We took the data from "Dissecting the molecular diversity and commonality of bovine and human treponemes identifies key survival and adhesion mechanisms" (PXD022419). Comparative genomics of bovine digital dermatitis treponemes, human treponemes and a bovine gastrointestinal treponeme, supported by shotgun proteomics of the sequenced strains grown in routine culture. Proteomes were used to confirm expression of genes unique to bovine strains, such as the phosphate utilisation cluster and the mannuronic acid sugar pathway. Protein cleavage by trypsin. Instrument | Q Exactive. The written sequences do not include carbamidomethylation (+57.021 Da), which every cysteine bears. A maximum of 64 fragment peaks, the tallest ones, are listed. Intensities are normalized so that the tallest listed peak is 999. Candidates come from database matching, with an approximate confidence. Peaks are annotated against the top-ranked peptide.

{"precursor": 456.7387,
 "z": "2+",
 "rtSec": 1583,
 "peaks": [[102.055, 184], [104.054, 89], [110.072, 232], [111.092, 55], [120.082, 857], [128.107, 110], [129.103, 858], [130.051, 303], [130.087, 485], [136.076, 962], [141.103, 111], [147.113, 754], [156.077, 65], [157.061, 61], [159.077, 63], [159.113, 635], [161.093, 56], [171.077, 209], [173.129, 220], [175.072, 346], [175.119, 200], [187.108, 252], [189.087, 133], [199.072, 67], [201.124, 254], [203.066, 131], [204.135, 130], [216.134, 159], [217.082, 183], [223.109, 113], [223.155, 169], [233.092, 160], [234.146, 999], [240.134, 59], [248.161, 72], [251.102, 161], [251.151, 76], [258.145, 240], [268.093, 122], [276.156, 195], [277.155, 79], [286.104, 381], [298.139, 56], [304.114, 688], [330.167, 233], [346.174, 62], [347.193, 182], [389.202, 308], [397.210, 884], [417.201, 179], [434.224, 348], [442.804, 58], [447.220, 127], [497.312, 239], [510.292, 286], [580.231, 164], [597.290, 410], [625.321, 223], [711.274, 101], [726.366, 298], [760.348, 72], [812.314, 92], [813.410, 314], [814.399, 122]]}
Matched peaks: 147.113 (y1), 234.146 (y2), 397.210 (y3), 510.292 (y4), 625.321 (y5), 726.366 (y6), 813.410 (y7), 187.108 (b2), 129.103 (y1-18), 130.087 (y1-17), 216.134 (y2-18), 159.113 (a2), 286.104 (int STD-18), 304.114 (int STD), 330.167 (int TDI), 417.201 (int STDI), 136.076 (imm(Y))
Sequences that fit:
1. VSTDIYSK, probability 99%
PTMs: none | Molecular formula: C40H65N9O15 | Calculated monoisotopic mass: 911.4600 Da | Error: +3.1 ppm | Intensity explained: 52% | Backbone bonds with an ion: 7 of 7 | Precursor neutral mass: 911.463 Da | Residues the ladder does not order: none